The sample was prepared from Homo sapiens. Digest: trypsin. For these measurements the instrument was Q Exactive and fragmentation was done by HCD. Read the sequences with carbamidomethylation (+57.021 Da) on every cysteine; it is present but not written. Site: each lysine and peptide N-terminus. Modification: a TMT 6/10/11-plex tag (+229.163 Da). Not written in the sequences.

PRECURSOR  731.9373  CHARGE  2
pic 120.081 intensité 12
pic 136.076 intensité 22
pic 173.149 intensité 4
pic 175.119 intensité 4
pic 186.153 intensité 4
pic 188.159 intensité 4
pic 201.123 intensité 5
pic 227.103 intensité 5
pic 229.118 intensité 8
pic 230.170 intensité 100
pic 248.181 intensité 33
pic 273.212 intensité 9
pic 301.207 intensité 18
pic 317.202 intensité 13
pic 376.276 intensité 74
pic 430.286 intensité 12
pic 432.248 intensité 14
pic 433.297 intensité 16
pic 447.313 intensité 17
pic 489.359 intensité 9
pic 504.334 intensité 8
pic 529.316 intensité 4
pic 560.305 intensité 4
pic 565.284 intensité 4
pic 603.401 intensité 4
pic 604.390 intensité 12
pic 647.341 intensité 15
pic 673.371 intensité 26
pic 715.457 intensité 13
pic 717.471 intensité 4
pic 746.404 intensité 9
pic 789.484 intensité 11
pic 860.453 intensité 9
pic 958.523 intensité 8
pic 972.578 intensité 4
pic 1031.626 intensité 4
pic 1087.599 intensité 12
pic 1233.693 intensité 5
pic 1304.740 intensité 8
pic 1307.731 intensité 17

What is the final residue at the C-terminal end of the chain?
The residue is lysine (K).

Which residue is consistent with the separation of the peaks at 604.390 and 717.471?
The residue matching the gap of 113.081 is leucine or isoleucine (L/I), residue mass 113.084.

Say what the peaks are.
y1 +K 376.276
y3 +LD 604.390
y4 +L 717.471
y8 1031.626
b1 +A 301.207
b2 +M 432.248
b4 +AG 560.305
b5 +S 647.341
b6 +V 746.404
b8 +LL 972.578
b9 +D 1087.599
a1 273.212
cleaved tag 230.170

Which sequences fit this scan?
AMAGSVLLDK (prob. 0.99)

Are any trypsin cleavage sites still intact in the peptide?
None present.